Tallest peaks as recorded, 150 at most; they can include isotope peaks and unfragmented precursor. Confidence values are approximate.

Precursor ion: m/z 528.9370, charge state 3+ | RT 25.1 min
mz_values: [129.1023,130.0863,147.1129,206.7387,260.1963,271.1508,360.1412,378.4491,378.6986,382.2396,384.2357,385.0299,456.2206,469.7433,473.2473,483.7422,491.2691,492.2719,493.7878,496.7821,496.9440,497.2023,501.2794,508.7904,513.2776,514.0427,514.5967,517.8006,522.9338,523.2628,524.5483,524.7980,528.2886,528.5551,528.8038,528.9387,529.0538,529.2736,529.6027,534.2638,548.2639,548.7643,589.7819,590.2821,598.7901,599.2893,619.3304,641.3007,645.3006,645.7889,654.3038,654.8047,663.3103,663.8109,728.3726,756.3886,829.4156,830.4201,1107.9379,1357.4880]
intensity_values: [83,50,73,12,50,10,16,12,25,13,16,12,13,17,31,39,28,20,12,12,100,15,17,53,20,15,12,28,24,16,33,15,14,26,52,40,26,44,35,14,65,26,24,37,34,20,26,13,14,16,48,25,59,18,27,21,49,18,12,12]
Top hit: RNIETNTHETEIK (0.99)
Mods: none; Elemental formula: C65H109N21O25; Theoretical neutral mass: 1583.7903 Da; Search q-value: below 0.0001; Protein's organism: Trichoplusia ni; Observed mass: 1583.789 Da; Order not fixed by the main ion series: R1-N2, T5-N6
Peaks accounted for:
129.10  y1-H2O
130.09  y1-NH3
147.11  y1
260.20  y2
271.15  b2
360.14  int. ETE
378.70  y6++
384.24  b3
483.74  b8++
497.20  int. HETE
513.28  b4
522.93  prec-H2O+++
528.94  prec+++
529.27  prec+++ 13C
548.26  b9++
548.76  b9++ 13C
589.78  b10-H2O++
598.79  b10++
599.29  b10++ 13C
619.33  y5
654.30  b11-H2O++
654.80  b11-H2O++ 13C
663.31  b11++
663.81  b11++ 13C
728.37  b6
756.39  y6
829.42  b7
830.42  b7 13C

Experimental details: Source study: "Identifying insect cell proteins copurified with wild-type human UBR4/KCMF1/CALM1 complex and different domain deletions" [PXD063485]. Taxon: Trichoplusia ni. Sample details: strain: High Five cells; material: purified recombinant human UBR4/KCMF1/CALM1 complex with copurified insect proteins; extract: HisTrap affinity and size-exclusion purification. The enzyme used for digestion was trypsin. MS/MS on Orbitrap Exploris 480, fragmentation by HCD.